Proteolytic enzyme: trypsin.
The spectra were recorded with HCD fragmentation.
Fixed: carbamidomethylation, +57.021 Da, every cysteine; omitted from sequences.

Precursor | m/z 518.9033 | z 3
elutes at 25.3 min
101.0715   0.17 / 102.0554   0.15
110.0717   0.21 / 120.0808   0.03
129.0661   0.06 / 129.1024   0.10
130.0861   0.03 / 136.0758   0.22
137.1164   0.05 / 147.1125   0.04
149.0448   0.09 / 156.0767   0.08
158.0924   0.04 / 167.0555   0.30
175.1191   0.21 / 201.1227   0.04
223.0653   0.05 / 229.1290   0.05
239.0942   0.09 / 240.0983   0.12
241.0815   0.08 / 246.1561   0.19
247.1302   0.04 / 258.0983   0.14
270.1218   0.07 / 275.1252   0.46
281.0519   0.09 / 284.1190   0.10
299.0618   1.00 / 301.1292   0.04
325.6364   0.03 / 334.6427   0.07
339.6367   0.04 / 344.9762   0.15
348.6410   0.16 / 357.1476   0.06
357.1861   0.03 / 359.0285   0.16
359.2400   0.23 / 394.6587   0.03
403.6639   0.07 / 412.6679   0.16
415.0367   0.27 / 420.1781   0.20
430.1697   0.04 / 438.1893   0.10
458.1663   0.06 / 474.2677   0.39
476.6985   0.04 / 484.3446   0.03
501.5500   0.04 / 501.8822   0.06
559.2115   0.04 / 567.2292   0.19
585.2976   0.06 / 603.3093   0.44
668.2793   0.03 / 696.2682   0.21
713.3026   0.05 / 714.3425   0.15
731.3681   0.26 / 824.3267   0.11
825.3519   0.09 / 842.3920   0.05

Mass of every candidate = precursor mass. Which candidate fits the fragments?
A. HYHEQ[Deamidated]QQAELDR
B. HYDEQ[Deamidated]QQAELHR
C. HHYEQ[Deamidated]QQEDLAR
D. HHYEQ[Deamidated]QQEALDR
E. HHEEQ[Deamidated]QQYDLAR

Choice C, HHYEQ[Deamidated]QQEDLAR. Matched b and y ions by option: 12 for A, 2 for B, 15 for C, 13 for D and 5 for E.

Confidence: 0.98
Interpreted peaks:
ion	m/z
imm Q	101.0715
imm E	102.0554
imm H	110.0717
imm Y	136.0758
y(1)-NH3+	158.0924
y(1)+	175.1191
y(2)-NH3+	229.1290
y(2)+	246.1561
a(2)+	247.1302
b(2)+	275.1252
b(4)++	284.1190
internal HY	301.1292
b(5)-H2O++	339.6367
b(5)++	348.6410
y(6)-H2O++	357.1861
y(3)+	359.2400
b(6)-H2O++	403.6639
b(6)++	412.6679
b(3)-H2O+	420.1781
internal HYE	430.1697
b(3)+	438.1893
y(4)+	474.2677
b(7)++	476.6985
internal HYEQ[Deamidated]	559.2115
b(4)+	567.2292
y(5)-H2O+	585.2976
y(5)+	603.3093
a(5)+	668.2793
b(5)+	696.2682
y(6)-NH3+	714.3425
y(6)+	731.3681
b(6)+	824.3267
y(7)-NH3+	842.3920